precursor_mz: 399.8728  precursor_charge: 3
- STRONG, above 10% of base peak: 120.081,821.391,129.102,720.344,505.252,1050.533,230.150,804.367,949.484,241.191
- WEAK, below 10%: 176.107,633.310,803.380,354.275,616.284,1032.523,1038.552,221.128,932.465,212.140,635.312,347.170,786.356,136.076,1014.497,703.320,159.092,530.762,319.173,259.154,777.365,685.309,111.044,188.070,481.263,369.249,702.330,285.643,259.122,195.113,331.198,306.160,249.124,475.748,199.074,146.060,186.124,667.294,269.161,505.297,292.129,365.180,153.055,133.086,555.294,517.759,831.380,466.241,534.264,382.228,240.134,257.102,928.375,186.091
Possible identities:
1) FTKTSQGRSW (confidence 0.99)
Molecular formula: C53H80N16O16
Monoisotopic mass: 1196.5938 Da
Intensity explained: 70%
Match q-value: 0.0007
Taxon: Homo sapiens
Stretches of unproven order: G7-R8, S9-W10
Assigned peaks: 292.129: y2+, 505.252: y4+, 633.310: y5+, 720.344: y6+, 821.391: y7+, 949.484: y8+, 1050.533: y9+, 249.124: b2+, 616.284: y5-NH3+, 702.330: y6-H2O+, 703.320: y6-NH3+, 803.380: y7-H2O+, 804.367: y7-NH3+, 932.465: y8-NH3+, 466.241: y8-H2O++, 1032.523: y9-H2O+, 221.128: a2+, 212.140: int TK-H2O, 230.150: int TK, 331.198: int TKT, 120.081: immonium F, 159.092: immonium W

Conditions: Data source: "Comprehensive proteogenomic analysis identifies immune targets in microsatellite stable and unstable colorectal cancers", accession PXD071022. The analysed material came from Homo sapiens. Sample details: material: primary tumor tissue (large intestine); clinical group: colorectal adenocarcinoma; extract: HLA class I peptides (W6/32 immunoprecipitation). Was there a digestion step? No, the peptides were measured without protease treatment. These spectra were measured on Orbitrap Ascend.